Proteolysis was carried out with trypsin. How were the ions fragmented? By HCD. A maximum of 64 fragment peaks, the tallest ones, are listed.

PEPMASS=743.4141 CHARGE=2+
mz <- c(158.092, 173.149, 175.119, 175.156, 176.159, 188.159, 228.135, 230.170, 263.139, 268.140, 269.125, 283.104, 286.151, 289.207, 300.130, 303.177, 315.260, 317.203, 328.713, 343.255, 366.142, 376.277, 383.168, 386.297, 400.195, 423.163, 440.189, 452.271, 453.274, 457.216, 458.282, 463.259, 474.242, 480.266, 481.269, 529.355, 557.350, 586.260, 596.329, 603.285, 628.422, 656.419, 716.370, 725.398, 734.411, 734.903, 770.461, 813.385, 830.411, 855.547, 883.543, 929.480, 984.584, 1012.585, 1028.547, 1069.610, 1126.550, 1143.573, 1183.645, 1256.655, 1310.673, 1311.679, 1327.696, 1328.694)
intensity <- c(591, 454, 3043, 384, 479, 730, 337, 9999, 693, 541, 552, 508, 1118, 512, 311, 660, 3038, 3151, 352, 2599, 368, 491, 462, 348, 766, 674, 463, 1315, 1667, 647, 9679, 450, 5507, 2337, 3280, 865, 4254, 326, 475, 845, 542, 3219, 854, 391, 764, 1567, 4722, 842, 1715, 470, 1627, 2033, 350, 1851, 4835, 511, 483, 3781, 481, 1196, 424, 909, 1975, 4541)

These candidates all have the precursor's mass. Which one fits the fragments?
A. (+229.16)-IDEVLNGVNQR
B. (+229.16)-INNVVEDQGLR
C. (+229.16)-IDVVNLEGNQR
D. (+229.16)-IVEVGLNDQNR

C

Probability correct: 0.99
Fragment assignments:
158.092,y1-NH3+
175.119,y1+
228.135,int NL
230.170,tag ion
286.151,y2-NH3+
300.130,int GNQ
303.177,y2+
315.260,a1+
343.255,b1+
400.195,y3-NH3+
457.216,y4-NH3+
458.282,b2+
474.242,y4+
529.355,a3+
557.350,b3+
586.260,y5-NH3+
603.285,y5+
628.422,a4+
656.419,b4+
716.370,y6+
734.411,precursor-H2O++
734.903,precursor-NH3++
770.461,b5+
813.385,y7-NH3+
830.411,y7+
855.547,a6+
883.543,b6+
929.480,y8+
1012.585,b7+
1028.547,y9+
1069.610,b8+
1126.550,y10-NH3+
1143.573,y10+
1183.645,b9+